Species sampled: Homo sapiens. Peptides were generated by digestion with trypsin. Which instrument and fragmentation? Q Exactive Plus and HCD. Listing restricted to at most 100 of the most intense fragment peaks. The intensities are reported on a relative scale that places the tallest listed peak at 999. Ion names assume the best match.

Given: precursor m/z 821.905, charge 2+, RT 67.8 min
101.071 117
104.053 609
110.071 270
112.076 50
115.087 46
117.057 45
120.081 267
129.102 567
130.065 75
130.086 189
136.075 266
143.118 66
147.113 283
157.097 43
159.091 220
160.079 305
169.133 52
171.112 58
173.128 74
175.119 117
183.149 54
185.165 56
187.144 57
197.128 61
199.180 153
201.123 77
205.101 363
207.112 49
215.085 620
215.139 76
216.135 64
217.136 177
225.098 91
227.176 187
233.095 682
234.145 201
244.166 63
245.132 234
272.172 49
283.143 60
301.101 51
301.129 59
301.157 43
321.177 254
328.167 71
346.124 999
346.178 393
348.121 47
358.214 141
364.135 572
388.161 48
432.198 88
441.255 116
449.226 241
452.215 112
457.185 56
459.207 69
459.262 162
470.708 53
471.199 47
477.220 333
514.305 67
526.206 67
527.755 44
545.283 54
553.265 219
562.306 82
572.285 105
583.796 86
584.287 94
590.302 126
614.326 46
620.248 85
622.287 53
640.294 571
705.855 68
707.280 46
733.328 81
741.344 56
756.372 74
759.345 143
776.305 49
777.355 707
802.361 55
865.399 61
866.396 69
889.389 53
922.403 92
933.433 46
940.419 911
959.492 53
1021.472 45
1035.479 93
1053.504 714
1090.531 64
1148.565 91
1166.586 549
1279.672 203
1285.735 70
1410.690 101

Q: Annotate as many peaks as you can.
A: 104.05 -> imm. M, 110.07 -> imm. H, 129.10 -> y1-18, 130.09 -> y1-17, 136.08 -> imm. Y, 147.11 -> y1, 199.18 -> int. LL-28, 205.10 -> a2, 215.09 -> b2-18, 216.14 -> y2-18, 217.14 -> int. ML-28, 225.10 -> int. HS, 227.18 -> int. LL, 233.10 -> b2, 234.15 -> y2, 245.13 -> int. ML, 301.13 -> int. YH, 321.18 -> y3, 328.17 -> int. TML-18, 346.12 -> b3-18, 346.18 -> int. TML, 358.21 -> int. MLL, 364.14 -> b3, 388.16 -> int. YHS, 449.23 -> a4, 452.22 -> y4, 457.19 -> int. HSTM, 459.21 -> b4-18, 459.26 -> int. TMLL, 470.71 -> y8^2+, 477.22 -> b4, 553.27 -> y5, 562.31 -> a5, 583.80 -> y10^2+, 590.30 -> b5, 622.29 -> y6-18, 640.29 -> y6, 705.86 -> y12^2+, 759.35 -> y7-18, 777.36 -> y7, 922.40 -> y8-18, 940.42 -> y8, 1053.50 -> y9, 1090.53 -> b9, 1148.57 -> y10-18, 1166.59 -> y10, 1279.67 -> y11

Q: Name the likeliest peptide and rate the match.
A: MTMLLLYHSTMSSK (confident, 99%)

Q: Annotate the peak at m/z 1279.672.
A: The peak at m/z 1279.672 belongs to y11, i.e. the last 11 residues (LLLYHSTMSSK), charge 1+.